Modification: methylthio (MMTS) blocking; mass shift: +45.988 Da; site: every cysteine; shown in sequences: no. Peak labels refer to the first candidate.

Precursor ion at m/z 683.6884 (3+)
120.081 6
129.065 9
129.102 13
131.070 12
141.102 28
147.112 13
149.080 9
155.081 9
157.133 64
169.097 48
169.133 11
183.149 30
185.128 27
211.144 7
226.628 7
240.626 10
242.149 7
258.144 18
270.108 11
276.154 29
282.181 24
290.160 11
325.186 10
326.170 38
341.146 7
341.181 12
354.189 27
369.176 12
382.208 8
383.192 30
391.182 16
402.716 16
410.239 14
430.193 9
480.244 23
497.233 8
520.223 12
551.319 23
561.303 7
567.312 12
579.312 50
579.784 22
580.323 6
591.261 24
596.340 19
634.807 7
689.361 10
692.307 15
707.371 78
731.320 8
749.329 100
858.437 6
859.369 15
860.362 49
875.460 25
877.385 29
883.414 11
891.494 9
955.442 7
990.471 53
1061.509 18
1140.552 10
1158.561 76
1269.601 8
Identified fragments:
147.112 → y1 +K
276.154 → y2 +E
391.182 → y3 +D
520.223 → y4 +E
591.261 → y5 +A
692.307 → y6 +T
749.329 → y7 +G
877.385 → y8 +Q
990.471 → y9 +L
1061.509 → y10 +A
1158.561 → y11 +P
579.784 → y11++
185.128 → b2 +AL
282.181 → b3 +P
567.312 → b6 +IDG
891.494 → b9 +PVQ
129.102 → y1-H2O
258.144 → y2-H2O
731.320 → y7-H2O
859.369 → y8-H2O
860.362 → y8-NH3
430.193 → y8-H2O++
1140.552 → y11-H2O
1269.601 → y12-NH3
634.807 → y12-H2O++
157.133 → a2
141.102 → internal PA-CO
155.081 → internal GP
169.097 → internal PA
183.149 → internal LP-CO
211.144 → internal LP
242.149 → internal LQ
270.108 → internal DGP
325.186 → internal PVQ
326.170 → internal PID
369.176 → internal DGPV
382.208 → internal GPVQ
383.192 → internal PIDG
410.239 → internal QPAL
480.244 → internal PIDGP
579.312 → internal PIDGPV
Likeliest peptide: ALPIDGPVQPALQGTAEDEK, probability 99%
Mods: none | Calculated mass: 2048.0426 Da | Explained intensity: 75% | Bond coverage: 14 of 19 | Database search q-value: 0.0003 | Protein: Exocyst complex component Sec3 PIP2-binding N-terminal domain-containing protein (AXG93_1409s1160, A0A176WIH2) | Residues: 149-168 | Neutral mass: 2048.043 Da | Residues whose order the peaks leave open: A1-L2, I4-G6, P7-Q9

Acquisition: Species of origin: Marchantia polymorpha. The proteins were cleaved with trypsin. The spectra come from Orbitrap Exploris 480, and fragmentation was by HCD.